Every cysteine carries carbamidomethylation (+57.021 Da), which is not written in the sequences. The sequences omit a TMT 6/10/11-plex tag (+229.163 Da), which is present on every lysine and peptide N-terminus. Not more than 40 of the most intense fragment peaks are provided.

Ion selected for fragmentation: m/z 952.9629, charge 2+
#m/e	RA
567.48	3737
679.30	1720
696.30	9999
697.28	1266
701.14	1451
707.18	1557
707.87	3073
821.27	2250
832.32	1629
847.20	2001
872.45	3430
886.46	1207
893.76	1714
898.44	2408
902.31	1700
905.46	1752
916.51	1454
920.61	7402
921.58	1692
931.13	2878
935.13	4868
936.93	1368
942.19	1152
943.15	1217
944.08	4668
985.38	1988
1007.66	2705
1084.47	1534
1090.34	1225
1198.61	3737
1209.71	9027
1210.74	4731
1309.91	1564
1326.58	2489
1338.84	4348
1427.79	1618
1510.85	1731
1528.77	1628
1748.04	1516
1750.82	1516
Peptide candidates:
* FTTQGGVSSDEYQTR: 0.99
PTMs: only the fixed ones
Formula: C78[13C]4H126N21[15N]O30
Calculated monoisotopic mass: 1903.9115 Da
Share of listed intensity explained: 65%
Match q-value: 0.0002
Protein: Exo-beta-D-glucosaminidase (PAPYR_3238, A0ABQ8UQ41)
Residues: 716-730
Taxon: Paratrimastix pyriformis
Stretches of unproven order: S9-D10, Y12-R15
Peak identities: y4 (567.48) | y5-NH3 or a4 (679.30) | y5 (696.30) | y5 13C (697.28) | b6 (821.27) | y7 (898.44) | b7 (920.61) | b7 13C (921.58) | p-H2O(2+) (944.08) | y8 (985.38) | b8 (1007.66) | y9 (1084.47) | y11 (1198.61) | b10 (1209.71) | b10 13C (1210.74) | y12 (1326.58) | b11 (1338.84) | y13 (1427.79) | y14-H2O (1510.85) | y14 (1528.77)

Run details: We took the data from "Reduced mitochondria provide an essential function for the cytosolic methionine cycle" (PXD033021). The sample was taken from Paratrimastix pyriformis. The sample: material: cells; tmt channels: differential centrifugation subcellular fractions (LOPIT). Cleavage enzyme: trypsin. The mass spectrometer used was Orbitrap Fusion, with CID as the fragmentation method. Low-resolution MS/MS; allow 0.5 m/z on fragment masses.